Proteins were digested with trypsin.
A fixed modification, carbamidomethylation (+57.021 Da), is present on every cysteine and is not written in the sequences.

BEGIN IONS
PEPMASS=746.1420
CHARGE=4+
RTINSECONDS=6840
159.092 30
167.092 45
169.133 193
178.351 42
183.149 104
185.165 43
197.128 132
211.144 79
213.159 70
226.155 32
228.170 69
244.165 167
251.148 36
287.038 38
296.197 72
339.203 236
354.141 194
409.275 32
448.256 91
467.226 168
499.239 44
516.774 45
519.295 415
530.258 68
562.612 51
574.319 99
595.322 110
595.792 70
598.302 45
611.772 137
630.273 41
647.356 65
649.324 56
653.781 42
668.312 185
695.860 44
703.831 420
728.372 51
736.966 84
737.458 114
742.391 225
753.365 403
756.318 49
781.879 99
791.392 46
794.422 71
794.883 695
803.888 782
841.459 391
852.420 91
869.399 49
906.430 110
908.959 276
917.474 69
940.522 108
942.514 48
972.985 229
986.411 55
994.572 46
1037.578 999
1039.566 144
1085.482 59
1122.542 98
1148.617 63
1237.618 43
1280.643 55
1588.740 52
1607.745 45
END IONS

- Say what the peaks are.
  169.133 [internal PV-CO], 183.149 [internal PL-CO], 197.128 [internal PV], 211.144 [internal PL], 226.155 [y2-H2O], 244.165 [y2], 251.148 [internal HI], 296.197 [internal PVV], 339.203 [internal PLQ], 354.141 [b3], 448.256 [y4], 467.226 [b4], 519.295 [y9^2], 595.322 [y5], 611.772 [b11^2], 647.356 [internal PVVFFG], 668.312 [b12^2], 703.831 [b13^2], 742.391 [y6], 753.365 [b14^2], 756.318 [b7], 794.883 [b15-H2O^2], 803.888 [b15^2], 841.459 [y7], 852.420 [b16^2], 908.959 [b17^2], 940.522 [y8], 972.985 [b18^2], 986.411 [b9], 1037.578 [y9], 1085.482 [b10], 1148.617 [y10-NH3], 1588.740 [b15-H2O]

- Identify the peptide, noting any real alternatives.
  SEHISSDTEVHLAVTPLQPVVFFGFPK
Posterior probability: 99%
Other contenders: none close

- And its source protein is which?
  Transducin/WD40 repeat-like superfamily protein (TWD40-1, F4J0P2), residues 106 to 132; the same sequence is also encoded elsewhere (other genes: 5).

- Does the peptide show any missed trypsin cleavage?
  No site was missed.

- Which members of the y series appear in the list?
  y2, y4, y5, y6, y7, y8 and y9.

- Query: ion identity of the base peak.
  The peak at m/z 1037.578 belongs to y9, i.e. the last 9 residues (PVVFFGFPK), charge 1+.